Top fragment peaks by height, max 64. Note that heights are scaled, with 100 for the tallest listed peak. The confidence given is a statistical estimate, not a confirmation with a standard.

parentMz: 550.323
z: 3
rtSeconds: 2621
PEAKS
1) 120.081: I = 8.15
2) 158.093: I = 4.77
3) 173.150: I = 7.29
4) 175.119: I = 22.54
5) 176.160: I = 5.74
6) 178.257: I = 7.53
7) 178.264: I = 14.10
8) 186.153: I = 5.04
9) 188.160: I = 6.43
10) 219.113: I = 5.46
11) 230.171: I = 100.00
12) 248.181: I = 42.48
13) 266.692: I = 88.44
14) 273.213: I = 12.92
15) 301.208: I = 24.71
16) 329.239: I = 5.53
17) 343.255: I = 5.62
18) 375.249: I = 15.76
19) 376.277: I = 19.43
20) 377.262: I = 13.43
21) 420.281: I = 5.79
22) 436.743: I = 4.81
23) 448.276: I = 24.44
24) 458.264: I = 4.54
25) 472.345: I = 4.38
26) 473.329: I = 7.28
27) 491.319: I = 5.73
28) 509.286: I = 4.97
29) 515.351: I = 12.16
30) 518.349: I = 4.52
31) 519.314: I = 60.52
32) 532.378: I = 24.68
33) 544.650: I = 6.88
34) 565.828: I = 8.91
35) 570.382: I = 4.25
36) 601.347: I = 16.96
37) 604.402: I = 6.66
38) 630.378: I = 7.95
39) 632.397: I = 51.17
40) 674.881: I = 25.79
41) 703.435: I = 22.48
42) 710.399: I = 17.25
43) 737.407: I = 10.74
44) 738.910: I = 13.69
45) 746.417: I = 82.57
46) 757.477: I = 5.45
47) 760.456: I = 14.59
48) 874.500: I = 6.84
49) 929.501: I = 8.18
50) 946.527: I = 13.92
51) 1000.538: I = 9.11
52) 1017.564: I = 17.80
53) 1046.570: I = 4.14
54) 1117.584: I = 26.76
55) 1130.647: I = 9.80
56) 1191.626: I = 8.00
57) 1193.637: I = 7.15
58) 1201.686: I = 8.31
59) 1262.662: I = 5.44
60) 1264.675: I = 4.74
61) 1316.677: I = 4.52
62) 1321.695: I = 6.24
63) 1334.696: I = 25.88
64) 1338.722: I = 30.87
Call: [TMT6plex]-AFALAGNQDK[TMT6plex]R (prob. 99%)
Chemical formula: C67[13C]8H123N19[15N]2O20
Calculated monoisotopic mass: 1647.9462 Da
Intensity explained: 63%
Bonds covered: 9 of 10
Observed mass: 1647.947 Da
Assigned peaks: 120.081 -> immonium F, 158.093 -> y1-NH3, 175.119 -> y1, 219.113 -> internal FA, 230.171 -> whole tag, 266.692 -> y2^2+, 273.213 -> a1, 301.208 -> b1, 420.281 -> a2, 436.743 -> y5-NH3^2+, 448.276 -> b2, 491.319 -> a3, 509.286 -> y7^2+, 515.351 -> y2-NH3, 519.314 -> b3, 532.378 -> y2, 544.650 -> prec-NH3^3+, 565.828 -> y8^2+, 601.347 -> y9^2+, 604.402 -> a4, 630.378 -> y3-NH3, 632.397 -> b4, 674.881 -> y10^2+, 703.435 -> b5, 760.456 -> b6, 874.500 -> b7, 929.501 -> y6-NH3, 946.527 -> y6, 1000.538 -> y7-NH3, 1017.564 -> y7, 1117.584 -> b9, 1130.647 -> y8, 1201.686 -> y9

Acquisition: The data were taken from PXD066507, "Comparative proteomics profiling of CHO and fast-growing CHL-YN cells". The sample was sourced from Cricetulus griseus. Recorded for this sample: tmt channels: CHO-K1-IgG cells, CHL-YN-IgG cells, lung tissue (triplicates); fraction: 24. The digestion used trypsin. MS instrument: Orbitrap Fusion Lumos | fragmentation: HCD.